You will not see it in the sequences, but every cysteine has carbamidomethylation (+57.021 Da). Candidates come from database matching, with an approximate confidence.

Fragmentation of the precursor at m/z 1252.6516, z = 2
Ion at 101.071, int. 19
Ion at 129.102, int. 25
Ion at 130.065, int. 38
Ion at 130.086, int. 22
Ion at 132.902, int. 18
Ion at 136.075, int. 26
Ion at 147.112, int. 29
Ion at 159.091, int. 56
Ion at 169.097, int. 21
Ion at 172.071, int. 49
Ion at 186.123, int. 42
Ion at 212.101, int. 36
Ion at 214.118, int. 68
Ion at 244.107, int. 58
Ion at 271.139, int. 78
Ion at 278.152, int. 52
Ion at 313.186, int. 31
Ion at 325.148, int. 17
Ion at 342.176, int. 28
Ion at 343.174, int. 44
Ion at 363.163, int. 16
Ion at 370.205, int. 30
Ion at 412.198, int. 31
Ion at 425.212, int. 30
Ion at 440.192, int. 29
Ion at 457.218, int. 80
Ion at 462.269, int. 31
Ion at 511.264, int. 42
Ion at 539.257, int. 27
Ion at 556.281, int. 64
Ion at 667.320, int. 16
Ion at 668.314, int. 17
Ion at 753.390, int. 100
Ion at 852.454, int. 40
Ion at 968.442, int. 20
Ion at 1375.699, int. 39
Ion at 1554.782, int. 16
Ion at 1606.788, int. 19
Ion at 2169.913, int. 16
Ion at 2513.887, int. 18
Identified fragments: y1 (147.112); y2 (278.152); y4 (462.269); y6 (753.390); y7 (852.454); y15 (1606.788); b2 (244.107); b3 (343.174); b4 (457.218); b5 (556.281); y1-H2O (129.102); y1-NH3 (130.086); b4-NH3 (440.192); b5-NH3 (539.257); b6-NH3 (667.320); int PA (169.097); int VN-CO (186.123); int VN (214.118); int GVN (271.139); int VNV (313.186); int NVQ (342.176); int YQA (363.163); int GVNV (370.205); Imm-Q (101.071); Imm-Y (136.075); Imm-W (159.091)
Assignment: WGVNVQTLSGSPANLQVYQAIMK
Chance of being right: 0.90
Elemental formula: C112H178N30O33S | Calculated monoisotopic mass: 2503.2893 Da | Precursor error: -0.3 ppm | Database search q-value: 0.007

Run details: organism=Saccharomycopsis capsularis. Digestion was done with trypsin. Recorded on Q Exactive. Processing: isotope clusters collapsed and converted to charge 1; other peaks left as measured.